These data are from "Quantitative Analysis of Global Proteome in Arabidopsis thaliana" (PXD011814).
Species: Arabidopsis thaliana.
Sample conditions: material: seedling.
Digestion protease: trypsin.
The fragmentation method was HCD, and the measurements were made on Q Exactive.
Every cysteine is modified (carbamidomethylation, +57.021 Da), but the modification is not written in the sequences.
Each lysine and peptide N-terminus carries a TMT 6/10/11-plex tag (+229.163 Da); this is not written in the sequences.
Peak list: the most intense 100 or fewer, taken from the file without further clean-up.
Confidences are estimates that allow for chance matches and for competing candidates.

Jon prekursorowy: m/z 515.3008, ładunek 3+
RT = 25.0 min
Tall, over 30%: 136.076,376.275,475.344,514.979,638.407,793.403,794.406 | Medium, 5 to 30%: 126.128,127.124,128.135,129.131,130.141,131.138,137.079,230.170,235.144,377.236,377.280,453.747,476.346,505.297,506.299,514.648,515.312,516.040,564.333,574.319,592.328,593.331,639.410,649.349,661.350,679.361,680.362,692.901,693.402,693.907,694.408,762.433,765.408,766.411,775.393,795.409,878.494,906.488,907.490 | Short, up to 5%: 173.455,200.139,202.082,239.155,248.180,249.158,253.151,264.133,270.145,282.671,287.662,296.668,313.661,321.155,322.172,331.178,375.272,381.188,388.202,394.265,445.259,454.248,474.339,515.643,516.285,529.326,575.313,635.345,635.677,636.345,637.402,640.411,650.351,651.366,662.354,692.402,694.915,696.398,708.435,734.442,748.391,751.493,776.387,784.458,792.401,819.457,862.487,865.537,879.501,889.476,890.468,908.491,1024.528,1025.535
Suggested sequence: FQSSNLYVK
How sure: very strong, 99%
Alternatives: nothing close
Modified residues: only the fixed ones; Molecular formula: C66[13C]8H116N14[15N]2O19; Precursor error: -0.4 ppm; Share of listed intensity explained: 75%; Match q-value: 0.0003; Observed mass: 1542.881 Da; Stretches of unproven order: none
Peaks accounted for:
y1	376.275
y2	475.344
b5	793.403
immonium Y	136.076
y3	638.407
b5 13C	794.406
b6	906.488
reporter	131.138
cleaved tag	230.170
reporter	126.128
y2 13C	476.346
b3	592.328
b2	505.297
reporter	130.141
reporter	129.131
reporter	128.135
y3 13C	639.410
reporter	127.124
b4	679.361
a5	765.408
b6 13C	907.490
b4-H2O	661.350
y1 13C	377.280
a6	878.494
b1	377.236
b5 13C2	795.409
b5-H2O	775.393
b3-H2O	574.319
b4 13C	680.362
a5 13C	766.411
b3 13C	593.331
immonium Y 13C	137.079
b2 13C	506.299
a3	564.333
b4-H2O 13C	662.354
a4	651.366
a6 13C	879.501
y4	751.493
b6 13C2	908.491
y3 13C2	640.411
int. SN	202.082
y5	865.537